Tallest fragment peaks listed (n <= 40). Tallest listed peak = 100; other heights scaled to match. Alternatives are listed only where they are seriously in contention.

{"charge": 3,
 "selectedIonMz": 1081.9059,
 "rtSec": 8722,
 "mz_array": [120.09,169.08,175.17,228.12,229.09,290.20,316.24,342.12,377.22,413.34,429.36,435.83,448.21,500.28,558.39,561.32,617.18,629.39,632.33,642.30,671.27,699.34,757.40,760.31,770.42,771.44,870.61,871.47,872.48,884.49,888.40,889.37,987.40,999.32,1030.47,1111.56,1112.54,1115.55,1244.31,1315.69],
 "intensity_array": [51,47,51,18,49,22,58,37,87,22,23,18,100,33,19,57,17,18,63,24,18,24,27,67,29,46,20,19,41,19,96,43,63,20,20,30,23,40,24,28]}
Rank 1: VEIAGPGFINIFLEPAFLAEQVQQALASDR (near certain, 99%)
Modifications: none | Elemental formula: C149H231N37O44 | Monoisotopic mass: 3242.6976 Da | Precursor error: -0.5 ppm | Cleavages seen: 19 of 29 | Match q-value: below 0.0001 | Measured neutral mass: 3242.696 Da | Order taken from the database: V1-E2, G5-F8, N10-I11, F12-E14, P15-L18
Assigned peaks:
120.09	F immonium
175.17	y1
229.09	b2
290.20	y2
342.12	b3
377.22	y3
413.34	b4
448.21	y4
558.39	y10²⁺
561.32	y5
632.33	y6
760.31	y7
771.44	b8
872.48	y16²⁺
884.49	b9
888.40	y8
889.37	y8 iso1
987.40	y9
1111.56	b11
1112.54	b11 iso1
1115.55	y10
1244.31	y11
1315.69	y12

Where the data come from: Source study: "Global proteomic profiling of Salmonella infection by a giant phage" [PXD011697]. This sample is of Salmonella phage SPN3US origin. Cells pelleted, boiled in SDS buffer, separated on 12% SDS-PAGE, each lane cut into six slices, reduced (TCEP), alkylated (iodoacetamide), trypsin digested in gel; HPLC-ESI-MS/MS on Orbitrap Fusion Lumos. Sample conditions: material: cells; medium: M9CA medium with glucose. Enzymatic digestion was performed using trypsin. Instrument: Orbitrap Fusion Lumos. Fragments were measured at unit resolution, so match them within 0.5 m/z.